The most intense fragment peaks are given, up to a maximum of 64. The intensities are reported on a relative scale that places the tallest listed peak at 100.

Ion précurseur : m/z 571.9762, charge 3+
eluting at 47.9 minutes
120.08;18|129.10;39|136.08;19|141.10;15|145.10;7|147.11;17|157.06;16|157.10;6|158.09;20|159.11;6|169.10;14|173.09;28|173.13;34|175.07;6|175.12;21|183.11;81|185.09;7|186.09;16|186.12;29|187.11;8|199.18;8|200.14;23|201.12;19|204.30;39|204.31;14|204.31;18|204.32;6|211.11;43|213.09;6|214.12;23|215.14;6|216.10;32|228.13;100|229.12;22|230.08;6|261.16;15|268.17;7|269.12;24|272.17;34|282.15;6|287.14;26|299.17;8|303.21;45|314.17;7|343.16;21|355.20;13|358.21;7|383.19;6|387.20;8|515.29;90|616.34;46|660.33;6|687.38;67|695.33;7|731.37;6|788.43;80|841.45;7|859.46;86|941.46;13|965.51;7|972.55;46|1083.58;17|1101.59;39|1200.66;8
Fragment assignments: y1-H2O at 129.10, AT-CO internal at 145.10, y1 at 147.11, NA-CO internal at 158.09, AT internal at 173.09, PD-CO internal at 185.09, NA internal at 186.09, NV-CO internal at 186.12, a2 at 200.14, VE-CO internal at 201.12, b2-NH3 at 211.11, PD internal at 213.09, NV internal at 214.12, TN internal at 216.10, b2 at 228.13, VE internal at 229.12, NAT-H2O internal at 269.12, b3-NH3 at 282.15, NAT internal at 287.14, b3 at 299.17, y2 at 303.21, ELA internal at 314.17, NVE internal at 343.16, b4-NH3 at 383.19, y4 at 515.29, y5 at 616.34, y6 at 687.38, y7 at 788.43, y8-H2O at 841.45, y8 at 859.46, y9 at 972.55, y10-H2O at 1083.58, y10 at 1101.59, y11 at 1200.66
Interpretation: LNATNVELATATPDRK - 0.99
Chemical formula: C72H124N22O26
Theoretical neutral mass: 1712.9057 Da
Precursor error: +0.6 ppm
Share of listed intensity explained: 70%

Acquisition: Proteins were subjected to digestion with trypsin. MS used: Q Exactive.